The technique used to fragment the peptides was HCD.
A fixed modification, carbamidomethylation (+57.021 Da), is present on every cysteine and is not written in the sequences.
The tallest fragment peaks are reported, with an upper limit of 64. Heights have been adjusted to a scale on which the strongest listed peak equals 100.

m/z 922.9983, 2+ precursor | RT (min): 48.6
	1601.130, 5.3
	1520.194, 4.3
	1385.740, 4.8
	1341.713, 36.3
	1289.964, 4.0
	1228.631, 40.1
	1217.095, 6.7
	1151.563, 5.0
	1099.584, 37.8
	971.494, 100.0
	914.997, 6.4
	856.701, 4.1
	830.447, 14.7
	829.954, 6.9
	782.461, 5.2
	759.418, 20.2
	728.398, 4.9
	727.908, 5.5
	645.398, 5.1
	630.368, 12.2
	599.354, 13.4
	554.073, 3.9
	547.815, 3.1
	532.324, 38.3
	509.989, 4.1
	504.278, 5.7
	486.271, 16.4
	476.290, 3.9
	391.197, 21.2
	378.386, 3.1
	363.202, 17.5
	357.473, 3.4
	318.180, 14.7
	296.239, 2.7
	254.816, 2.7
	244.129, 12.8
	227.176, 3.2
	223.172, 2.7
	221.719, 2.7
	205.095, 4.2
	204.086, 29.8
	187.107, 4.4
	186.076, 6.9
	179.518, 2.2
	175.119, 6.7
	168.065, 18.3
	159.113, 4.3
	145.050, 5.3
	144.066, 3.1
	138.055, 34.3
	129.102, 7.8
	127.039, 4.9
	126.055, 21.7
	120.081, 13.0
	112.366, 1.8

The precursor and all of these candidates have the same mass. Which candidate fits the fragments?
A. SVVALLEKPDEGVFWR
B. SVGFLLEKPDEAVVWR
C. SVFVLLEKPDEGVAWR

SVGFLLEKPDEAVVWR, choice B. Matches among the b and y ions: 3 for A, 14 for B and 3 for C.

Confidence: 99%
Annotated peaks:
120.081 immonium F
159.113 a2
175.119 y1
187.107 b2
205.095 internal GF
227.176 internal LL
244.129 b3
318.180 internal GFL
363.202 a4
391.197 b4
476.290 a5
486.271 b5-H2O
504.278 b5
599.354 b6-H2O
630.368 y5
727.908 y12^2
728.398 b7-H2O
759.418 y6
829.954 y14^2
971.494 y8
1099.584 y9
1228.631 y10
1341.713 y11
1385.740 b13